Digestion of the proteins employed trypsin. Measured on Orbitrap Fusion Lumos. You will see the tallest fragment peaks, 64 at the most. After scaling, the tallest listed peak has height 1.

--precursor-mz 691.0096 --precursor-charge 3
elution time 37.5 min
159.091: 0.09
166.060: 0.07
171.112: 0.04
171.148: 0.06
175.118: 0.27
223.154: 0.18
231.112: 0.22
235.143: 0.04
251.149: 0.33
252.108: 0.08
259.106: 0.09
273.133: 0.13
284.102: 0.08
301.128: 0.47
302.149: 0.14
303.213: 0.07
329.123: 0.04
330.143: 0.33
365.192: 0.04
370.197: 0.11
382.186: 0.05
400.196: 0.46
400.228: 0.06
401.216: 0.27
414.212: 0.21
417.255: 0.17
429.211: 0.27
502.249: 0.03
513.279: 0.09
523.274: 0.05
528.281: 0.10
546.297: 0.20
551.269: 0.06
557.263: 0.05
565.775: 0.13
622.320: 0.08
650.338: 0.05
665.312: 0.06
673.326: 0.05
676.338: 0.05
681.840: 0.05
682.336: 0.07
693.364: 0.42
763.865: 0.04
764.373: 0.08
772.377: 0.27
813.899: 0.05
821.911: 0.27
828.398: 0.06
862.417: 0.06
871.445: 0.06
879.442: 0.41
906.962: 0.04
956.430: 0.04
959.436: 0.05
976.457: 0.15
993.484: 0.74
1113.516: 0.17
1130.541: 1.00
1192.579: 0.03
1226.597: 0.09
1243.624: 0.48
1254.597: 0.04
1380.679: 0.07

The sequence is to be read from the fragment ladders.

Precursor at m/z 691.0096 and 3+, hence neutral mass 2070.007 Da.

Starting from water plus a proton (19.018), the y series reads from the C-terminus:
y1 175.118: +156.100 = R
y2 303.213: +128.095 = K
y3 417.255: +114.042 = N
y4 546.297: +129.042 = E
y5 693.364: +147.067 = F
y6 879.442: +186.078 = W
y7 993.484: +114.042 = N
y8 1130.541: +137.057 = H
y9 1243.624: +113.083 = L/I
y10 1380.679: +137.055 = H
Mass difference, last y ion to MH+: 690.34 = a gap, left open

b fragments, read from the N-terminus, starting with one proton (1.007):
b2 259.106: +258.099 = maybe E + E
b3 330.143: +71.037 = A
b4 429.211: +99.068 = V
b5 528.281: +99.070 = V
b7 828.398: +300.117 = possibly H + Y, or N + W
b(n) 1192.579: +364.181 = a gap, left open

Across the two ladders, b 528.281 to the complement of y 1380.679: 163.06 = Y

Sequence with mass gaps: <258.099>AVVYHLHNWFENKR. Any L could be I.

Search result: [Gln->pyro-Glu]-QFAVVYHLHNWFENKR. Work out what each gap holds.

258.099 = [Gln->pyro-Glu]-QF (calculated 258.100)
Total: 2070.022 Da calculated, 2070.007 Da from the precursor.

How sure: secure, 99%
Assigned peaks: 1130.541 y8, 993.484 y7, 1243.624 y9, 301.128 internal-YH, 400.196 internal-VYH, 693.364 y5, 879.442 y6, 330.143 b3, 251.149 internal-HL, 821.911 y12 2+, 772.377 y11 2+, 401.216 a4, 175.118 y1, 429.211 b4, 231.112 a2, 414.212 internal-YHL, 546.297 y4, 223.154 internal-HL-CO, 417.255 y3, 1113.516 y8-NH3, 976.457 y7-NH3, 302.149 a3, 565.775 y8 2+, 273.133 internal-YH-CO, 528.281 b5, 1226.597 y9-NH3, 513.279 internal-VYHL, 259.106 b2, 159.091 imm(W), 622.320 y9 2+, 252.108 internal-HN, 1380.679 y10, 682.336 y10-NH3 2+, 303.213 y2, 551.269 internal-YHLH, 400.228 y3-NH3, 871.445 y13 2+, 828.398 b7, 862.417 y6-NH3, 681.840 y10-H2O 2+, 676.338 y5-NH3, 557.263 y8-NH3 2+, 673.326 b6-H2O, 365.192 internal-LHN, 171.112 internal-AV, 763.865 y11-NH3 2+, 906.962 y14 2+, 502.249 internal-HLHN, 1192.579 b10